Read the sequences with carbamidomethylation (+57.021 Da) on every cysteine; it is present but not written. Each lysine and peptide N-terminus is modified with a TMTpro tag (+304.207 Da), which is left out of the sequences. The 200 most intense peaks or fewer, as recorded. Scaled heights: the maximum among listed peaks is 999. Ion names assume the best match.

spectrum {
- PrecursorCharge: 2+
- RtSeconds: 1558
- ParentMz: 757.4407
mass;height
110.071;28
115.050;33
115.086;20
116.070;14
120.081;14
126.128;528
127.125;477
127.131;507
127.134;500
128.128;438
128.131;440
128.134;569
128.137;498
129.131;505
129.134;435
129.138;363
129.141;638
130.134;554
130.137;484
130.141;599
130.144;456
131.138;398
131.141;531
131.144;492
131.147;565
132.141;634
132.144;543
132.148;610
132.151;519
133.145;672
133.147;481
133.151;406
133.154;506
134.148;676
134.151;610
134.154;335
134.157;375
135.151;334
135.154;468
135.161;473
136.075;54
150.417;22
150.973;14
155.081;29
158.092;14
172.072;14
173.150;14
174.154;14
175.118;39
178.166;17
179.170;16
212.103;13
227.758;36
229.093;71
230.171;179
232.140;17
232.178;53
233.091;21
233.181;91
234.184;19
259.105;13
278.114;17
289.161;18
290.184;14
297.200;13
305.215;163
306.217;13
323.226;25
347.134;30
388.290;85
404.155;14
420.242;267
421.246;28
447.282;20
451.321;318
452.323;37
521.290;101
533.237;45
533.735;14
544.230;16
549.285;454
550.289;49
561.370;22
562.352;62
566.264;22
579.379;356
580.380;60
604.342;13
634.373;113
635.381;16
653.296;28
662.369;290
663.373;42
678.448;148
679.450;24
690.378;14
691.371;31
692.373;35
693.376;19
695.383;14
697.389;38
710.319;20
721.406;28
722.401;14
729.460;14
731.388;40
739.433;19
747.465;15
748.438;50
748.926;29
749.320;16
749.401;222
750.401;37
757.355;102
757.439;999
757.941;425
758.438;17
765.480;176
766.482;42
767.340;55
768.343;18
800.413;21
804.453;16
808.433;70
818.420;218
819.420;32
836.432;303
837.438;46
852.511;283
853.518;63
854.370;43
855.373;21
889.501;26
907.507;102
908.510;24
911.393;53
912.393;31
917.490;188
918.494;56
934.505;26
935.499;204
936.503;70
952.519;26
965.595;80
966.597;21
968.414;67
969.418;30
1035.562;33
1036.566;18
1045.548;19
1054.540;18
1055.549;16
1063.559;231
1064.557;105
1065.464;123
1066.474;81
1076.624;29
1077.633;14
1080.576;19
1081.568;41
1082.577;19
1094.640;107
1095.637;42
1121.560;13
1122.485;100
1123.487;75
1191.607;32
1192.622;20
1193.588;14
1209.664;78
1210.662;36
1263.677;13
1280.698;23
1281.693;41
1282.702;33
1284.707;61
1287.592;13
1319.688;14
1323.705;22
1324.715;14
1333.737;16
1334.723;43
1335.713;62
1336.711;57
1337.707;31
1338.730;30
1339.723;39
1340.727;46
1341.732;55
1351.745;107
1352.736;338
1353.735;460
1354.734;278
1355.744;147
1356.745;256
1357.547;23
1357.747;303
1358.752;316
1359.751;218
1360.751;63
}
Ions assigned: 451.321 (y1 +K); 579.379 (y2 +Q); 678.448 (y3 +V); 765.480 (y4 +S); 852.511 (y5 +S); 965.595 (y6 +I); 1094.640 (y7 +E); 420.242 (b1 +D); 549.285 (b2 +E); 662.369 (b3 +I); 749.401 (b4 +S); 836.432 (b5 +S); 935.499 (b6 +V); 1063.559 (b7 +Q); 561.370 (y2-H2O); 562.352 (y2-NH3); 747.465 (y4-H2O); 1076.624 (y7-H2O); 731.388 (b4-H2O); 818.420 (b5-H2O); 917.490 (b6-H2O); 1045.548 (b7-H2O); 521.290 (a2); 634.373 (a3); 721.406 (a4); 808.433 (a5); 907.507 (a6); 1035.562 (a7); 748.438 (parent-H2O++); 748.926 (parent-NH3++); 757.439 (parent++); 305.215 (intact tag); 126.128 (reporter ion); 127.125 (reporter ion); 127.131 (reporter ion); 127.134 (reporter ion); 128.128 (reporter ion); 128.131 (reporter ion); 128.134 (reporter ion); 128.137 (reporter ion); 129.131 (reporter ion); 129.134 (reporter ion); 129.138 (reporter ion); 129.141 (reporter ion); 130.134 (reporter ion); 130.137 (reporter ion); 130.141 (reporter ion); 130.144 (reporter ion); 131.138 (reporter ion); 131.141 (reporter ion); 131.144 (reporter ion); 131.147 (reporter ion); 132.141 (reporter ion); 132.144 (reporter ion); 132.148 (reporter ion); 132.151 (reporter ion); 133.145 (reporter ion); 133.147 (reporter ion); 133.151 (reporter ion); 133.154 (reporter ion); 134.148 (reporter ion); 134.151 (reporter ion); 134.154 (reporter ion); 134.157 (reporter ion); 135.151 (reporter ion); 135.154 (reporter ion); 135.161 (reporter ion); 306.217 (intact tag isotope); 421.246 (b1 isotope); 452.323 (y1 isotope); 550.289 (b2 isotope); 580.380 (y2 isotope); 635.381 (a3 isotope); 663.373 (b3 isotope); 679.450 (y3 isotope); 750.401 (b4 isotope); 757.941 (parent++ isotope); 758.438 (parent++ 2nd isotope); 766.482 (y4 isotope); 819.420 (b5-H2O isotope); 837.438 (b5 isotope); 853.518 (y5 isotope); 908.510 (a6 isotope); 918.494 (b6-H2O isotope); 936.503 (b6 isotope); 966.597 (y6 isotope); 1036.566 (a7 isotope); 1064.557 (b7 isotope); 1077.633 (y7-H2O isotope); 1095.637 (y7 isotope)
Candidate: DEISSVQK (very strong, 99%)
Mods: only the fixed ones | Chemical formula: C53[13C]14H114N12[15N]4O22 | Precursor mass error: +1.6 ppm | Bonds covered: 7 of 7 | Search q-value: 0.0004 | Protein match: Glutamine and serine-rich protein 1 (QSER1, Q2KHR3) | Position in protein: 1688-1695 | Organism: Homo sapiens

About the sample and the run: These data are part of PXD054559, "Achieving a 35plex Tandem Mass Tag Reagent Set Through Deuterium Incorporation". The specimen is from Homo sapiens. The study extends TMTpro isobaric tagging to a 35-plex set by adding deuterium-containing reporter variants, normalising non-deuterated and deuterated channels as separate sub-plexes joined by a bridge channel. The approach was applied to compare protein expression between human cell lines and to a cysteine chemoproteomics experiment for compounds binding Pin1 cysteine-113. Sample conditions: material: cells. Protease used: trypsin. Fragmentation was done with HCD.